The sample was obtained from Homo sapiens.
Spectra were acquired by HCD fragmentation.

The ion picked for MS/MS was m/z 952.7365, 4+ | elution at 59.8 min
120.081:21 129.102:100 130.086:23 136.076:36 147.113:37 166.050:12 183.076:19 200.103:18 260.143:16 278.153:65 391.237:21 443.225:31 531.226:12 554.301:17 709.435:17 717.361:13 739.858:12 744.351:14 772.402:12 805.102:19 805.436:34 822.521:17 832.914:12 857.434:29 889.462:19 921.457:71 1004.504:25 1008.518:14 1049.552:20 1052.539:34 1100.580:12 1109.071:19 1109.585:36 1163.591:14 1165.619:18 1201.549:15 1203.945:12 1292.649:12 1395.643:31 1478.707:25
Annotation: y1 (147.113), y2 (278.153), y3 (391.237), y4 (554.301), y5 (717.361), y7 (921.457), y8 (1049.552), y9 (1163.591), y10 (1292.649), y12 (1478.707), y12 2+ (739.858), y21 3+ (805.102), b4 (443.225), b7 (744.351), b8 (857.434), b9 (1004.504), b12 (1395.643), b14 2+ (832.914), b15 2+ (889.462), b19 2+ (1052.539), b20 2+ (1109.071), b21 2+ (1165.619), y1-H2O (129.102), y1-NH3 (130.086), y2-H2O (260.143), b18-NH3 2+ (1008.518), b20-NH3 2+ (1100.580), internal AQ (200.103), internal GFYY (531.226), imm(F) (120.081), imm(Y) (136.076), y21 3+ M+1 (805.436)
Match: KAQDTAELFFEDIRLPASALLGEENKGFYYIMK
Estimated probability: 0.99
Alternatives: -
Precursor mass error: -1.6 ppm; Cleavages seen: 19 of 32; From protein: Long-chain specific acyl-CoA dehydrogenase, mitochondrial (ACADL, P28330); Residues: 254-286; Measured neutral mass: 3806.917 Da; Residues the ladder does not order: K1-D4, T5-E7, F10-D12, I13-R14, P16-A19, G22-E23, G27-F28